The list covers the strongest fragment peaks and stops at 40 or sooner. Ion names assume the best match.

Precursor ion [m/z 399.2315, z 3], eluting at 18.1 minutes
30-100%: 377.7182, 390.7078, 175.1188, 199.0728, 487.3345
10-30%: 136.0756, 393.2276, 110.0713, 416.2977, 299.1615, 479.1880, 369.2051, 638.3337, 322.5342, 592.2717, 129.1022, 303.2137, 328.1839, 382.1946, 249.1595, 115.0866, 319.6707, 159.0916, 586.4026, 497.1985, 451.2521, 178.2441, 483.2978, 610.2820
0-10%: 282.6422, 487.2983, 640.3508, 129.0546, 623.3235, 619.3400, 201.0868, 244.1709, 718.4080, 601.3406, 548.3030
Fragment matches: 175.1188: y1, 303.2137: y2, 416.2977: y3, 487.3345: y4, 244.1709: y4 2+, 586.4026: y5, 483.2978: y8 2+, 322.5342: y8 3+, 497.1985: b4, 610.2820: b5, 479.1880: b4-H2O, 592.2717: b5-H2O, 393.2276: precursor-H2O 3+, 110.0713: H immonium
What it could be:
1. ETHEIVALKR, 0.99
Molecular formula: C52H90N16O16
Monoisotopic mass: 1194.6721 Da
Precursor mass error: +0.5 ppm
Intensity explained: 37%
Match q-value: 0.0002
Protein match: Cyclin-dependent kinase 5 (CDK5, Q00535)
Location: 25-34
Protein's organism: Homo sapiens
Measured neutral mass: 1194.673 Da
Order not fixed by the main ion series: E1-T2, H3-E4

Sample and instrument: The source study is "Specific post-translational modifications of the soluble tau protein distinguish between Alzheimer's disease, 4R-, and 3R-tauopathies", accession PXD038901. Source organism: Homo sapiens. Conditions of this sample: material: post mortem brain cortex. Digestion was done with trypsin. MS instrument: Orbitrap Fusion Lumos | fragmentation: HCD.